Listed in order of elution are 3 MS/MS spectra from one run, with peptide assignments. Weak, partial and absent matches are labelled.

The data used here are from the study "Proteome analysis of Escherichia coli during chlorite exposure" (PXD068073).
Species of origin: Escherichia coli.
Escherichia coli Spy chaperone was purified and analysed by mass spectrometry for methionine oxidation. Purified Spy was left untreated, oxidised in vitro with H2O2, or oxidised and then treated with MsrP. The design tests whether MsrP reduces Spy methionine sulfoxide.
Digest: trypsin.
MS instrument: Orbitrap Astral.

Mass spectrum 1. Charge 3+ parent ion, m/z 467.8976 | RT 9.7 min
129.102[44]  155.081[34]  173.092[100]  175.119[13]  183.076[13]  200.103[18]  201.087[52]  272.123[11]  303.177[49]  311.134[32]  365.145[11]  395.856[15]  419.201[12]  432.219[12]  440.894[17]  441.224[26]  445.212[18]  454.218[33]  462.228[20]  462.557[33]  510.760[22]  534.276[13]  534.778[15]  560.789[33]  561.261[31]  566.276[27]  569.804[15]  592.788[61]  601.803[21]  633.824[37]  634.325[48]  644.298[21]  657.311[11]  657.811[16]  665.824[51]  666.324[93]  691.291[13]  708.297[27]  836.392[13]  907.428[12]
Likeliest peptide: no reliable match

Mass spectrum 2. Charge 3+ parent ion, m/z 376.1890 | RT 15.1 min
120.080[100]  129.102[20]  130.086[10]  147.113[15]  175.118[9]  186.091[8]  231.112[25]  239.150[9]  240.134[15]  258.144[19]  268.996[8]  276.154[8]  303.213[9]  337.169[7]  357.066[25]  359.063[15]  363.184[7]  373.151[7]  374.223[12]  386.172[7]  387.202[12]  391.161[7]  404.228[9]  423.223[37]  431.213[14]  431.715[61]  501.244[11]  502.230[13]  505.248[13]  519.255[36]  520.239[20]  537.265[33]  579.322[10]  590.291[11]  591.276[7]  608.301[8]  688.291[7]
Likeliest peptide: KQFN(+0.98)ANFEK
Conf.: very strong
Runners-up: none
Annotation: 120.080 [b2-H2O++]; 129.102 [y1-H2O]; 130.086 [y1-NH3]; 147.113 [y1]; 239.150 [b2-H2O]; 240.134 [b2-NH3]; 258.144 [y2-H2O]; 276.154 [y2]; 387.202 [b3-NH3]; 391.161 [QFN(+0.98) internal]; 404.228 [b3]; 423.223 [y3]; 501.244 [b4-H2O]; 502.230 [b4-NH3]; 519.255 [b4]; 520.239 [y4-NH3]; 537.265 [y4]; 590.291 [b5]; 591.276 [y5-NH3]; 608.301 [y5]

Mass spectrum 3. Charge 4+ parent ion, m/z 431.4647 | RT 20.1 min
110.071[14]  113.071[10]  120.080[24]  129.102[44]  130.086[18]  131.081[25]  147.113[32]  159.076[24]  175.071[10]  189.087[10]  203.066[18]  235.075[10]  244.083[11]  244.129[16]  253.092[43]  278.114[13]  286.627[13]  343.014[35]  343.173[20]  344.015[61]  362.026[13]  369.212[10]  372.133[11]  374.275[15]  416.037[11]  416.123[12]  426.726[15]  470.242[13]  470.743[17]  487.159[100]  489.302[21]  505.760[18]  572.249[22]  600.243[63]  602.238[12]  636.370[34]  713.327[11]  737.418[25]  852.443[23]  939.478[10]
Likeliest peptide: AM(+31.99)HDIIASDTFDKVK
Conf.: strong
Runners-up: none
Annotation: 110.071 [Imm-H]; 120.080 [Imm-F]; 129.102 [y1-H2O]; 130.086 [y1-NH3]; 131.081 [AS-CO internal]; 147.113 [y1]; 159.076 [AS internal]; 175.071 [SD-CO internal]; 203.066 [SD internal]; 235.075 [b2]; 244.083 [b4++]; 244.129 [DK internal]; 253.092 [HD internal]; 369.212 [y6++]; 372.133 [b3]; 374.275 [y3]; 416.123 [M(+31.99)HD internal]; 426.726 [y7++]; 470.242 [y8++]; 487.159 [b4]; 489.302 [y4]; 505.760 [y9++]; 572.249 [a5]; 600.243 [b5]; 636.370 [y5]; 713.327 [b6]; 737.418 [y6]; 852.443 [y7]; 939.478 [y8]